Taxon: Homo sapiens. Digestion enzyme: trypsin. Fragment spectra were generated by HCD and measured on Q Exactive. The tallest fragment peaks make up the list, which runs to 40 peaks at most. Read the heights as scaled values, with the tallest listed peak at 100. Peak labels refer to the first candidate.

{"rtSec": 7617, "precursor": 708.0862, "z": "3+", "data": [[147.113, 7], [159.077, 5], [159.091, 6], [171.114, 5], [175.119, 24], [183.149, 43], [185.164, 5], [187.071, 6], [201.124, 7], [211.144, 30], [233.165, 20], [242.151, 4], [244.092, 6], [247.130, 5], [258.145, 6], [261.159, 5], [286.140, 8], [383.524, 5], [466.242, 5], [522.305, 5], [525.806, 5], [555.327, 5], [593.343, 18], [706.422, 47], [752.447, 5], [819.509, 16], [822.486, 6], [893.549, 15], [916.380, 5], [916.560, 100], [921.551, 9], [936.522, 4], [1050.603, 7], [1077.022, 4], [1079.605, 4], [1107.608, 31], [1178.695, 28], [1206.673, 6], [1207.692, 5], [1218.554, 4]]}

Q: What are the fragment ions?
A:
916.560 → y8
706.422 → y6
183.149 → internal PI-CO
1107.608 → b10
211.144 → internal PI
1178.695 → a11
175.119 → y1
233.165 → internal FL-CO
593.343 → y5
819.509 → y7
921.551 → b8
286.140 → b2
1050.603 → b9
244.092 → internal GEG
258.145 → a2
1206.673 → b11
187.071 → internal GE
171.114 → b1
261.159 → internal FL
555.327 → b4
525.806 → b9^2+
159.077 → internal AS
522.305 → y4

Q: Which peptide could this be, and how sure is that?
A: [+57.0215]-IDLRPVLGEGVPILASFLR
Confidence: strong, 85%
Other possibilities: anything else, very weak, 15%

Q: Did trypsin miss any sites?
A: There are none.

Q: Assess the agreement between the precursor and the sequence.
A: Since the calculated m/z is 708.0843, the error works out to +2.7 ppm.